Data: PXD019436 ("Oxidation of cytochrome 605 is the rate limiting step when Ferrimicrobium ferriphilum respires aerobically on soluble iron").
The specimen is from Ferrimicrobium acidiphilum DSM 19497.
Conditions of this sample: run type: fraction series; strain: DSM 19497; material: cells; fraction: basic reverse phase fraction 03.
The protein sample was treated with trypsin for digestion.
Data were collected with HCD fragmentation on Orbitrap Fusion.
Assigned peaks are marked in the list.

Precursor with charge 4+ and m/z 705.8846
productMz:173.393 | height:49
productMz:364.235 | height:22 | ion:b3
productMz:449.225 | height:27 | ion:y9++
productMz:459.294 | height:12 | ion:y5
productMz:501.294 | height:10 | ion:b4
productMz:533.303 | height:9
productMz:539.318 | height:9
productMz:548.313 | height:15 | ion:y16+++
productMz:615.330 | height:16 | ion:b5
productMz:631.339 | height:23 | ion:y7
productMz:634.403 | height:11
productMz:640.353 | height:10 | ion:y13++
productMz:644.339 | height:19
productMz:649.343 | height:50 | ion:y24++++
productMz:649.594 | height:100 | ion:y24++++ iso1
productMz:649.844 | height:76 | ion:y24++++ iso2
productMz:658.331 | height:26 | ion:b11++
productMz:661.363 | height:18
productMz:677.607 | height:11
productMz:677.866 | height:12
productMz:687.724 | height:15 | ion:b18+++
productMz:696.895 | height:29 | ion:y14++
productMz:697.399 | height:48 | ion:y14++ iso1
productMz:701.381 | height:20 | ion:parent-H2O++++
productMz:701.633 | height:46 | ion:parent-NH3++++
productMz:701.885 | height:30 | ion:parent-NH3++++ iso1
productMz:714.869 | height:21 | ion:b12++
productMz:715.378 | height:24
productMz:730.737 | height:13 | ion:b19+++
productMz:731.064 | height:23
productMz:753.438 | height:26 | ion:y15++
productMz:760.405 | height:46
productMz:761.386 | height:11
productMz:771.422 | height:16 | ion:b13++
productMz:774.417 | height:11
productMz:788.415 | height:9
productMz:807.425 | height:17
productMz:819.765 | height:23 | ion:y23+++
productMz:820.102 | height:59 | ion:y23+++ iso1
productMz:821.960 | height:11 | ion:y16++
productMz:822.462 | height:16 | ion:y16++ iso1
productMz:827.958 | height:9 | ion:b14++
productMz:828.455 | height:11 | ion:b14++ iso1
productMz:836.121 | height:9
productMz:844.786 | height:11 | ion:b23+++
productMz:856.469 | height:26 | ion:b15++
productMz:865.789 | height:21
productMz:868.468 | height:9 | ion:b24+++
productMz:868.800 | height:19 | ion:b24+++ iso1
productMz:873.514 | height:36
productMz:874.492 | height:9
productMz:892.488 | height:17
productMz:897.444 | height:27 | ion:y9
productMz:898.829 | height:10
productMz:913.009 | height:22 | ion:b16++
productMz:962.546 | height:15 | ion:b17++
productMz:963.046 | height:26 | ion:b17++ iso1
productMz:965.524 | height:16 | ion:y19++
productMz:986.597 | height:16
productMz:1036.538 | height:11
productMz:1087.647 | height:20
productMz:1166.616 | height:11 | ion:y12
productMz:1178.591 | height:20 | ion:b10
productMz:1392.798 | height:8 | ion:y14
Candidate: LLHHNYIGTEHILLGLVHEGDGIAAK (99%)
Precursor mass error: +0.4 ppm; Intensity explained: 70%; Backbone bonds with an ion: 18 of 25; Species: Ferrimicrobium acidiphilum; Observed mass: 2819.509 Da; Residues the ladder does not order: Y6-I7, G8-E10, G20-D21, G22-I23, A25-K26
Looks chimeric with: GPVATILVQSGTLR/2 at m/z 706.42, with y5 at 533.303 | b6 at 539.318 | y6 at 661.363 | y8 at 873.514 | y9 at 986.597 | y10 at 1087.647